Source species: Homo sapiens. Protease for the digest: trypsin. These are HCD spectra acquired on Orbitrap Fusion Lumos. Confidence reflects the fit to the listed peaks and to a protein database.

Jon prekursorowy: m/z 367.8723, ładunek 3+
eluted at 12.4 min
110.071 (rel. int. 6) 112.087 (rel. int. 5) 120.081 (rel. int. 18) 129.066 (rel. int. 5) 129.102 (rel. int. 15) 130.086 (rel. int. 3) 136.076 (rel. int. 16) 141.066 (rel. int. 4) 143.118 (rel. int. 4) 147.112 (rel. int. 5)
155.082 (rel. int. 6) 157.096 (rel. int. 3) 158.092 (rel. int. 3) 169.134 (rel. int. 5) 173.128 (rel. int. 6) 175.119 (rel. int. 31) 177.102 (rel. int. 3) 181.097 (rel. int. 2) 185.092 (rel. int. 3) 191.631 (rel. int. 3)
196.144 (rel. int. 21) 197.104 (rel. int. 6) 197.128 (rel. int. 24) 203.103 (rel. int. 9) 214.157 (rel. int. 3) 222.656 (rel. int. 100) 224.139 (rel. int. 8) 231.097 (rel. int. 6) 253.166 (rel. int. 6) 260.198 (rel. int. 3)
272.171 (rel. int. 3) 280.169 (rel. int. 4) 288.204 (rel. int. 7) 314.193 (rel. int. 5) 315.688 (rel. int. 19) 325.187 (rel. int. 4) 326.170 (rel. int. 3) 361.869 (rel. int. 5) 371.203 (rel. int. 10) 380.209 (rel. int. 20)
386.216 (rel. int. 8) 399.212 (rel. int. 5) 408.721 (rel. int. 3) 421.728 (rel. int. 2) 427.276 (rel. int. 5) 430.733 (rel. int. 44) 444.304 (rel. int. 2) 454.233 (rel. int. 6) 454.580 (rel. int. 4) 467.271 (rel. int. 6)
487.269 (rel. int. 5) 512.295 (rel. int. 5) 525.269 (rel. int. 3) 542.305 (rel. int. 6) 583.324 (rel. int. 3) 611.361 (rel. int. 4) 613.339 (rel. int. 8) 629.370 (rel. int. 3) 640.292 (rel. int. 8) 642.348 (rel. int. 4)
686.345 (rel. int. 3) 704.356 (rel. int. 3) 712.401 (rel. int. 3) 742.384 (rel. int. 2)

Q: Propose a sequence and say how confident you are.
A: QLTEADLRR
Reliability: 99%
Other contenders: none

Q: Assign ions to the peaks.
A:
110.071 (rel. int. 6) [unassigned] 112.087 (rel. int. 5) [Imm-R-NH3] 120.081 (rel. int. 18) [unassigned] 129.066 (rel. int. 5) [unassigned] 129.102 (rel. int. 15) [unassigned] 130.086 (rel. int. 3) [unassigned] 136.076 (rel. int. 16) [unassigned] 141.066 (rel. int. 4) [unassigned] 143.118 (rel. int. 4) [unassigned] 147.112 (rel. int. 5) [unassigned]
155.082 (rel. int. 6) [unassigned] 157.096 (rel. int. 3) [unassigned] 158.092 (rel. int. 3) [y1-NH3] 169.134 (rel. int. 5) [unassigned] 173.128 (rel. int. 6) [unassigned] 175.119 (rel. int. 31) [y1] 177.102 (rel. int. 3) [unassigned] 181.097 (rel. int. 2) [unassigned] 185.092 (rel. int. 3) [unassigned] 191.631 (rel. int. 3) [unassigned]
196.144 (rel. int. 21) [unassigned] 197.104 (rel. int. 6) [unassigned] 197.128 (rel. int. 24) [unassigned] 203.103 (rel. int. 9) [int(TE-CO)] 214.157 (rel. int. 3) [a2] 222.656 (rel. int. 100) [y3^2] 224.139 (rel. int. 8) [b2-H2O] 231.097 (rel. int. 6) [int(TE)] 253.166 (rel. int. 6) [unassigned] 260.198 (rel. int. 3) [unassigned]
272.171 (rel. int. 3) [unassigned] 280.169 (rel. int. 4) [y4^2] 288.204 (rel. int. 7) [unassigned] 314.193 (rel. int. 5) [y2-NH3] 315.688 (rel. int. 19) [y5^2] 325.187 (rel. int. 4) [b3-H2O] 326.170 (rel. int. 3) [b3-NH3] 361.869 (rel. int. 5) [parent-H2O^3] 371.203 (rel. int. 10) [y6-H2O^2] 380.209 (rel. int. 20) [y6^2]
386.216 (rel. int. 8) [unassigned] 399.212 (rel. int. 5) [unassigned] 408.721 (rel. int. 3) [unassigned] 421.728 (rel. int. 2) [y7-H2O^2] 427.276 (rel. int. 5) [y3-NH3] 430.733 (rel. int. 44) [y7^2] 444.304 (rel. int. 2) [y3] 454.233 (rel. int. 6) [b4-H2O] 454.580 (rel. int. 4) [unassigned] 467.271 (rel. int. 6) [unassigned]
487.269 (rel. int. 5) [unassigned] 512.295 (rel. int. 5) [unassigned] 525.269 (rel. int. 3) [b5-H2O] 542.305 (rel. int. 6) [y4-NH3] 583.324 (rel. int. 3) [unassigned] 611.361 (rel. int. 4) [unassigned] 613.339 (rel. int. 8) [y5-NH3] 629.370 (rel. int. 3) [unassigned] 640.292 (rel. int. 8) [b6-H2O] 642.348 (rel. int. 4) [unassigned]
686.345 (rel. int. 3) [unassigned] 704.356 (rel. int. 3) [unassigned] 712.401 (rel. int. 3) [unassigned] 742.384 (rel. int. 2) [y6-NH3]

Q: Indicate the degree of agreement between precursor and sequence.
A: We calculate m/z 367.8719, so the error is +1.1 ppm.